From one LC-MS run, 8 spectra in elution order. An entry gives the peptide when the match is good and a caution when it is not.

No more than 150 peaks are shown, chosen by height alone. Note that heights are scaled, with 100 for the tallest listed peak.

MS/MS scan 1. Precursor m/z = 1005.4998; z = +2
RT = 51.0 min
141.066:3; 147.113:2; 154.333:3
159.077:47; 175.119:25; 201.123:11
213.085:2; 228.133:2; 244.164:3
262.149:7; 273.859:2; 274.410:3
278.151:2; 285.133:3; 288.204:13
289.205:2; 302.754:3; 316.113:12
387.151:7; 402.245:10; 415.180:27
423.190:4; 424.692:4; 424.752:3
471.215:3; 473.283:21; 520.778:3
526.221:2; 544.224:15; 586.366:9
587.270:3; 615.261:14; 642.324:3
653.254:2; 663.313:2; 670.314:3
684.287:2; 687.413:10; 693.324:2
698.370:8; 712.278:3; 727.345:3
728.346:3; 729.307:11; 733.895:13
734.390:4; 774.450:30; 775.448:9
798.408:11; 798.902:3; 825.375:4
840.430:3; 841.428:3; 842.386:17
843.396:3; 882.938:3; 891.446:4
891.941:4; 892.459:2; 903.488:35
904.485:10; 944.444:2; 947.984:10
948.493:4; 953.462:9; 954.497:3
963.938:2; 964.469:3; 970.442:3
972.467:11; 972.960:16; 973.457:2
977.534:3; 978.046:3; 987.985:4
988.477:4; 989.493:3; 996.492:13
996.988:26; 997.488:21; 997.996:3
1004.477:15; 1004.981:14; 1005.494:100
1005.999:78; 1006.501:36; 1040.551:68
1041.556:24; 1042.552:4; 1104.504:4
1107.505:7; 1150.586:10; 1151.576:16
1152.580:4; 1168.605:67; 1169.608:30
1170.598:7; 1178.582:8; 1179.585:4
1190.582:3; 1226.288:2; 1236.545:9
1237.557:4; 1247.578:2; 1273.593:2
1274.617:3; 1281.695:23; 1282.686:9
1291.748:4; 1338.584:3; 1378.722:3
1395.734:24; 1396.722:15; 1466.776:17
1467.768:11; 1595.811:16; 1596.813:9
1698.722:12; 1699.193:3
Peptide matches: not identified

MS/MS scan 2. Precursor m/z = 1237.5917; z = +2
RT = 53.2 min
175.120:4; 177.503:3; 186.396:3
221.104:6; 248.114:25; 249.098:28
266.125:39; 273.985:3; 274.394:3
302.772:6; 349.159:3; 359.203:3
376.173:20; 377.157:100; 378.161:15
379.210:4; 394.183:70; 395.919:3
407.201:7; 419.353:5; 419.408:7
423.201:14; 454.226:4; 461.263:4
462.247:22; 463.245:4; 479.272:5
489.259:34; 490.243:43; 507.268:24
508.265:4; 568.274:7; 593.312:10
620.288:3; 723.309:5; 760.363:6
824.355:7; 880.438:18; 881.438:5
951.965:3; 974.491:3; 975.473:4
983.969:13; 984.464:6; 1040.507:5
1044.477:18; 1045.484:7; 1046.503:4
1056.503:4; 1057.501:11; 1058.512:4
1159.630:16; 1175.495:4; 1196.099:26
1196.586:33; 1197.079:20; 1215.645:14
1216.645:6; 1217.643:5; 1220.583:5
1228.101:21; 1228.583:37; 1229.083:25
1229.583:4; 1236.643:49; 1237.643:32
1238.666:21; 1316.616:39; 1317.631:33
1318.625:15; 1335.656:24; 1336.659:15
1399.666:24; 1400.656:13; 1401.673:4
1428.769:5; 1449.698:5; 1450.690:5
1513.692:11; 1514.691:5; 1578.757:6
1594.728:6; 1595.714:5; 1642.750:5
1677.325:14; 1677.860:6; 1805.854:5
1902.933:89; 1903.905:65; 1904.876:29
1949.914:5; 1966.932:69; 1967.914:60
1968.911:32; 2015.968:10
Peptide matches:
#1 QHQIPGGLENPYTTLTANDM(ox)TR with an M+1 precursor: 0.90
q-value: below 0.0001
Species: Drosophila melanogaster
Peaks accounted for: 175.120: y1 | 248.114: b2-H2O | 249.098: b2-NH3 | 266.125: b2 | 359.203: y3-CH4SO | 376.173: b3-H2O | 377.157: b3-NH3 | 378.161: b3-NH3 M+1 | 379.210: int HQI | 394.183: b3 | 423.201: y3 | 479.272: a4 | 489.259: b4-H2O | 490.243: b4-NH3 | 507.268: b4 | 568.274: int PGGLEN | 723.309: y6 | 760.363: b14-NH3^2+ | 824.355: y7 | 951.965: y18-CH4SO^2+ | 974.491: y9-CH4SO | 983.969: y18^2+ | 984.464: y18^2+ M+1 | 1040.507: y19^2+ | 1056.503: b10-H2O | 1057.501: b10-NH3 | 1058.512: b10-NH3 M+1 | 1228.101: parent-H2O^2+ | 1228.583: parent-NH3^2+ | 1229.083: parent-NH3^2+ M+1 | 1229.583: parent-NH3^2+ M+2 | 1316.616: b12-H2O | 1335.656: y12-CH4SO | 1336.659: y12-CH4SO M+1 | 1399.666: y12 | 1449.698: y13-CH4SO | 1450.690: y13-CH4SO M+1 | 1513.692: y13 | 1514.691: y13 M+1 | 1642.750: y14 | 1902.933: y18-CH4SO | 1949.914: y18-NH3 | 1966.932: y18

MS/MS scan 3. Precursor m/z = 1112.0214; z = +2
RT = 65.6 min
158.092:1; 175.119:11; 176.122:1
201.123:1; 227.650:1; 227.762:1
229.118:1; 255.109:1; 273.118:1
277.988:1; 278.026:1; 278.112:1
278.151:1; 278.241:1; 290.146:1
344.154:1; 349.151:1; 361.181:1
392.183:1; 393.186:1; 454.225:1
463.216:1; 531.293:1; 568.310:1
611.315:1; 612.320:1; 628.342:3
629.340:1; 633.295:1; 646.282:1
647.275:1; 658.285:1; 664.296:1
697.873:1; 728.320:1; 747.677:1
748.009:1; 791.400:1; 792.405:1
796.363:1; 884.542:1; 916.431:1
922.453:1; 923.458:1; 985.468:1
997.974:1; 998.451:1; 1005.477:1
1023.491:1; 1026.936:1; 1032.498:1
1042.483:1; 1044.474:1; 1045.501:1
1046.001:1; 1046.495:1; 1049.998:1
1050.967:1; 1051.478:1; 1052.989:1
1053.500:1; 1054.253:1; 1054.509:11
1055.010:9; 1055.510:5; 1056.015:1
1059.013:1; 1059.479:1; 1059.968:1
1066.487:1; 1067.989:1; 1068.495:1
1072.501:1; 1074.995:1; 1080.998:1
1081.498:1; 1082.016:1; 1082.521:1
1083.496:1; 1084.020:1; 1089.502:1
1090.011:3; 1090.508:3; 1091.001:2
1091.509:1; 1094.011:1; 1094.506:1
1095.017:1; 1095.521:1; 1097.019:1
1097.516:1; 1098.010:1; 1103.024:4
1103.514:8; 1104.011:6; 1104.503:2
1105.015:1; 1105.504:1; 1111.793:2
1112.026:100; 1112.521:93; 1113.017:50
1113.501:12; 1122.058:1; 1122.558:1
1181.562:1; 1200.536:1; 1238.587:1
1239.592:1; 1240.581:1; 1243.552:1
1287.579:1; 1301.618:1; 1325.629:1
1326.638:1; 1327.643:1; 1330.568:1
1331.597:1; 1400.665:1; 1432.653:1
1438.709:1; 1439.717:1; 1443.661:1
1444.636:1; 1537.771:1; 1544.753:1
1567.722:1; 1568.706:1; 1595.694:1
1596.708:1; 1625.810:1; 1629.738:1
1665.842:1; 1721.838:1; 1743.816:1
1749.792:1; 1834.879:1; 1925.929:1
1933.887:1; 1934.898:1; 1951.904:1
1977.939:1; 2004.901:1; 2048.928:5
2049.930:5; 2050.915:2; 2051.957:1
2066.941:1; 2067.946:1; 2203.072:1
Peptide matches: no reliable match

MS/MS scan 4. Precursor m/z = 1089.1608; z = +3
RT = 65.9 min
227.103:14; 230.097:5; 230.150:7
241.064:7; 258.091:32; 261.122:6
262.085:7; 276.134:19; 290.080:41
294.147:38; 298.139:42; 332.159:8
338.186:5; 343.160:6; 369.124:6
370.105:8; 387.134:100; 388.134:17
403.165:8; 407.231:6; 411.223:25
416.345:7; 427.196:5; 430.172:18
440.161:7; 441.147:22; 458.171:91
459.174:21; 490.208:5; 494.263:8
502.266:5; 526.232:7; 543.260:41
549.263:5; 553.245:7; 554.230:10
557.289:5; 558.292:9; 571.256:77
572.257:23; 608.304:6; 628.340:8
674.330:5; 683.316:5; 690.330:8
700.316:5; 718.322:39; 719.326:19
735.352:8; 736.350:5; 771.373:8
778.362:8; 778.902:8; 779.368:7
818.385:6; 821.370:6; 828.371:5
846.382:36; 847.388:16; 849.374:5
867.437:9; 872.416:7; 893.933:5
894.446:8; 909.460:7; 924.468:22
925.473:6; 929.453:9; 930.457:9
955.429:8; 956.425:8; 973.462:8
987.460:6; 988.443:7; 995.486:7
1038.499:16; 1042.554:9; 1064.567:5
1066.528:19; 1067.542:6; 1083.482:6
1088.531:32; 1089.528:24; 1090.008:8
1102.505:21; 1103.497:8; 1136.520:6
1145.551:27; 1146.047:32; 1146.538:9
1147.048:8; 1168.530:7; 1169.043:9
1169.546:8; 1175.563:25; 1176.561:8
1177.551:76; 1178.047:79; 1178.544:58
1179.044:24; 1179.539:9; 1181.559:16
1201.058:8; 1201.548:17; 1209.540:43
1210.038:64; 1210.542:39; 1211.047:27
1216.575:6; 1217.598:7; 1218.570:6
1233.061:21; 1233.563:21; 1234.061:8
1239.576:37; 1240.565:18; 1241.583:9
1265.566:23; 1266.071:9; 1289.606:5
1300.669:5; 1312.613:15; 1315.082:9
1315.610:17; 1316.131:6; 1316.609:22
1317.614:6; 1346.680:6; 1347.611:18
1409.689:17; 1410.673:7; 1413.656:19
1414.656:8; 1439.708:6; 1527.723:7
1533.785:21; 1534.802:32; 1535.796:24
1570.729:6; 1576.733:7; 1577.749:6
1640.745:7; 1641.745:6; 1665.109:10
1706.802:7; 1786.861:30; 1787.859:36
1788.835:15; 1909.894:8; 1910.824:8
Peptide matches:
#1 C(cam)PESLFQPSFLGMEAC(cam)GIHETTYNSIM(ox)K with an M+2 precursor: 0.98
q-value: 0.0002
Species: Drosophila melanogaster
Peaks accounted for: 230.097: a2 | 230.150: y2-CH4SO | 258.091: b2 | 294.147: y2 | 332.159: int PSF | 369.124: b3-H2O | 387.134: b3 | 388.134: b3 M+1 | 407.231: y3 | 494.263: y4 | 502.266: int PSFLG | 608.304: y5 | 771.373: y6 | 872.416: y7 | 909.460: y8-CH4SO | 973.462: y8 | 1102.505: y9 | 1169.546: y21-CH4SO^2+ | 1175.563: y10-CH4SO | 1176.561: y10-CH4SO M+1 | 1201.548: y21^2+ | 1239.576: y10 | 1265.566: y22^2+ | 1266.071: y22^2+ M+1 | 1289.606: b11-NH3 | 1409.689: y12 | 1576.733: y14-CH4SO | 1577.749: y14-CH4SO M+1 | 1640.745: y14 | 1641.745: y14 M+1

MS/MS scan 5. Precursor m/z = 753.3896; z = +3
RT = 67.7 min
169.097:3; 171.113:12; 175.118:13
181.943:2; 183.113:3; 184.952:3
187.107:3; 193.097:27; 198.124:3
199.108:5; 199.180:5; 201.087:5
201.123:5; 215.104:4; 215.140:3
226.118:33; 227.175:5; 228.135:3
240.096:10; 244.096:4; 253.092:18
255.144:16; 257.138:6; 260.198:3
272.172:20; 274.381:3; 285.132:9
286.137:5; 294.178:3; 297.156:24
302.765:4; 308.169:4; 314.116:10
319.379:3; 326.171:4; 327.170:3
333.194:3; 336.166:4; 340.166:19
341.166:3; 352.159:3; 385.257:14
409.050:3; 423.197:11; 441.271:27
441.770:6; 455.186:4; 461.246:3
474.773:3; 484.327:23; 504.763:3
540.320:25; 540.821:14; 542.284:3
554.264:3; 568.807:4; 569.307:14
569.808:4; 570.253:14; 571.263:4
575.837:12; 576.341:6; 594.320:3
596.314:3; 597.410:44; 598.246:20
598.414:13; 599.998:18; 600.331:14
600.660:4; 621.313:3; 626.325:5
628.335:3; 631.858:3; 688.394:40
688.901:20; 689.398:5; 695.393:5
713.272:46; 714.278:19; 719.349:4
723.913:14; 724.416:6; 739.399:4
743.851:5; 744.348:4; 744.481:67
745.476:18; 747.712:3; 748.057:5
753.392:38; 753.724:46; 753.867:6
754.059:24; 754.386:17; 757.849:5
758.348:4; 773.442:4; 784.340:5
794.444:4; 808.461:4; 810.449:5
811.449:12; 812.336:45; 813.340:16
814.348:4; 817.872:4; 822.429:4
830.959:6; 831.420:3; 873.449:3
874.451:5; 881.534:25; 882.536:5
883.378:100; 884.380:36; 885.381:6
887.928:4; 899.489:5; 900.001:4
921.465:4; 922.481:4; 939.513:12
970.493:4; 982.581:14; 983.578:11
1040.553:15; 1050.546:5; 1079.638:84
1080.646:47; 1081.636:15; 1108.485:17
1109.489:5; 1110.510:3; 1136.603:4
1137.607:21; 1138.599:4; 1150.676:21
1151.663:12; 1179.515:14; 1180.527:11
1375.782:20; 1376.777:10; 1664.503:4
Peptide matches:
#1 C(pyrocam)VAFHDVAPQAPTHFLVIPR: 0.70
Peaks accounted for: 169.097: int AP | 171.113: int VA | 175.118: y1 | 187.107: int DV-CO | 198.124: int PQ-CO | 199.108: int PT | 215.104: int DV | 226.118: int PQ | 253.092: int HD | 255.144: y2-NH3 | 257.138: int FH-CO | 272.172: y2 | 285.132: int FH | 286.137: int DVA | 297.156: int APQ | 314.116: b3 | 336.166: int PTH | 352.159: int HDV | 385.257: y3 | 423.197: int HDVA | 441.271: y7^2+ | 441.770: y7^2+ M+1 | 484.327: y4 | 540.320: y9^2+ | 540.821: y9^2+ M+1 | 575.837: y10^2+ | 576.341: y10^2+ M+1 | 596.314: int PTHFL | 597.410: y5 | 598.246: b5 | 598.414: y5 M+1 | 688.394: y12^2+ | 688.901: y12^2+ M+1 | 689.398: y12^2+ M+2 | 713.272: b6 | 714.278: b6 M+1 | 723.913: y13^2+ | 724.416: y13^2+ M+1 | 744.481: y6 | 747.712: parent-NH3^3+ | 753.392: parent^3+ | 753.724: parent^3+ M+1 | 754.059: parent^3+ M+2 | 757.849: b14^2+ | 758.348: b14^2+ M+1 | 773.442: y14^2+ | 784.340: a7 | 812.336: b7 | 813.340: b7 M+1 | 814.348: b7 M+2 | 830.959: y15^2+ | 881.534: y7 | 882.536: y7 M+1 | 883.378: b8 | 884.380: b8 M+1 | 885.381: b8 M+2 | 887.928: b16^2+ | 899.489: y16^2+ | 982.581: y8 | 983.578: y8 M+1 | 1079.638: y9 | 1080.646: y9 M+1 | 1108.485: b10 | 1109.489: b10 M+1 | 1150.676: y10 | 1179.515: b11 | 1180.527: b11 M+1 | 1375.782: y12 | 1376.777: y12 M+1

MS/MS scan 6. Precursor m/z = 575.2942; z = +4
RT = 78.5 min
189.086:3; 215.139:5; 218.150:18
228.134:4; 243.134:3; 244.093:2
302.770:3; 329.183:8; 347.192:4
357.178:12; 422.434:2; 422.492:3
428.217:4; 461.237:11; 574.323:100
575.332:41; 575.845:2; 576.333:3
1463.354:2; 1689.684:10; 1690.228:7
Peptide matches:
#1 LESELQTLHSDLDELLNEAK with an M+1 precursor: 0.60
Peaks accounted for: 215.139: a2 | 218.150: y2 | 228.134: int LN | 243.134: b2 | 244.093: int NE | 329.183: y3-H2O | 347.192: y3 | 357.178: int LNE | 428.217: int LNEA | 461.237: y4

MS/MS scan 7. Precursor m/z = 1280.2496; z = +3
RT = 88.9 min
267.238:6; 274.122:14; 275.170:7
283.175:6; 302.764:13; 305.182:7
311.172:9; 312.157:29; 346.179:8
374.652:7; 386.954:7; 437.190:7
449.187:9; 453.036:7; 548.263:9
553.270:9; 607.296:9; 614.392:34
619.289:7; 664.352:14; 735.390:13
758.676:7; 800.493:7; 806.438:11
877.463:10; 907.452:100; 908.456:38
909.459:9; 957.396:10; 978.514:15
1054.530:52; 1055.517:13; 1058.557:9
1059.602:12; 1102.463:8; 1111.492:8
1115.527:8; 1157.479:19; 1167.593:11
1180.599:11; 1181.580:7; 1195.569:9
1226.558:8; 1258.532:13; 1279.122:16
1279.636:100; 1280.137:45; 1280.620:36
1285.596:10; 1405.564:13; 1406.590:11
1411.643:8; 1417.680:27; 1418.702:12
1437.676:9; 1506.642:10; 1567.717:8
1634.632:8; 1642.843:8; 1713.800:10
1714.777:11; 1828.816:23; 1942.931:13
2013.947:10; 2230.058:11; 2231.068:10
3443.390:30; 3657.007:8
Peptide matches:
#1 HLANMM(ox)GADAETFTQEDIDEAISYLFPSGLYDQK with an M+2 precursor: 0.45
#2 HLANM(ox)MGADAETFTQEDIDEAISYLFPSGLYDQK with an M+2 precursor: 0.40
Localization is not certain.
Species: Drosophila melanogaster
Peaks accounted for (best match): 275.170: y2 | 553.270: y4 | 907.452: y8 | 908.456: y8 M+1 | 909.459: y8 M+2 | 957.396: b9 | 1054.530: y9 | 1157.479: b11 | 1167.593: y10 | 1258.532: b12 | 1405.564: b13 | 1417.680: y12 | 1506.642: b14

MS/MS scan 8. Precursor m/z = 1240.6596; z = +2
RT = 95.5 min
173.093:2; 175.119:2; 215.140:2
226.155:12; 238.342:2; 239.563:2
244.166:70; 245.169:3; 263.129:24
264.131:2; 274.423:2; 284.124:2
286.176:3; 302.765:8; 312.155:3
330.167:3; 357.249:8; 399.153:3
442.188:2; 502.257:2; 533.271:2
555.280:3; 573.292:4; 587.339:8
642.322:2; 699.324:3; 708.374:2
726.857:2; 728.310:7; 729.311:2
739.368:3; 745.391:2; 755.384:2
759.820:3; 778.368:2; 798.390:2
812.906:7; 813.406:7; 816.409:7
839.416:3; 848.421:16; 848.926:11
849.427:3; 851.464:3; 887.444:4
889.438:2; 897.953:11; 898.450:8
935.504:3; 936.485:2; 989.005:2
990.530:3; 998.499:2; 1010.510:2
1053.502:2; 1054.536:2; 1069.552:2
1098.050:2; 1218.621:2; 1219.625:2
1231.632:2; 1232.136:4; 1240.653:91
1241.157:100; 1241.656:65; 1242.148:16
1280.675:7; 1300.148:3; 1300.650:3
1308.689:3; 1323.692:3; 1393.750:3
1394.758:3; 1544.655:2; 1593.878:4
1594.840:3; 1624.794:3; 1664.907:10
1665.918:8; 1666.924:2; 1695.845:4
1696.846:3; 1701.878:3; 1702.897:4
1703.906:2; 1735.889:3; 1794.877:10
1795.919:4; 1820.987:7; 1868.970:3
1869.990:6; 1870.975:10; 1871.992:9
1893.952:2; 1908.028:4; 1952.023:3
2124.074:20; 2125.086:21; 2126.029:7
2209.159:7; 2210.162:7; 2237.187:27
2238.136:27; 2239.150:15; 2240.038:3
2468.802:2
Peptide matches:
#1 TAITDASGVASLLTTAEAVVTEIPK with a sodium ion in place of a proton (+21.982 Da); the site is not settled: 0.90
Species: Drosophila melanogaster
Peaks accounted for: 173.093: b2 | 215.140: int IT | 226.155: y2-H2O | 244.166: y2 | 245.169: y2 M+1 | 286.176: b3 | 312.155: int ITD-H2O | 330.167: int ITD | 357.249: y3 | 502.257: b5 | 555.280: b6-H2O | 573.292: b6 | 587.339: y5 | 699.324: b8-H2O | 798.390: b9-H2O | 816.409: b9 | 887.444: b10 | 990.530: y9-NH3 | 1069.552: b12-H2O | 1231.632: parent-H2O^2+ | 1232.136: parent-H2O^2+ M+1 | 1240.653: parent^2+ | 1241.157: parent^2+ M+1 | 1241.656: parent^2+ M+2 | 1242.148: parent^2+ M+3 | 1280.675: y12 | 1393.750: y13 | 1394.758: y13 M+1 | 1593.878: y15 | 1624.794: b17 | 1664.907: y16 | 1665.918: y16 M+1 | 1666.924: y16 M+2 | 1695.845: b18 | 1696.846: b18 M+1 | 1794.877: b19 | 1820.987: y18 | 1893.952: b20 | 1908.028: y19 | 2124.074: b22 | 2125.086: b22 M+1 | 2209.159: a23 | 2210.162: a23 M+1 | 2237.187: b23

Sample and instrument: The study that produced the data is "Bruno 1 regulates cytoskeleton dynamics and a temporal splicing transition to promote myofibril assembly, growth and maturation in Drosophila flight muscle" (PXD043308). The sample derives from Drosophila melanogaster. Sample details: material: flight muscle. The enzyme used for digestion was trypsin. Acquired on Q Exactive HF with HCD.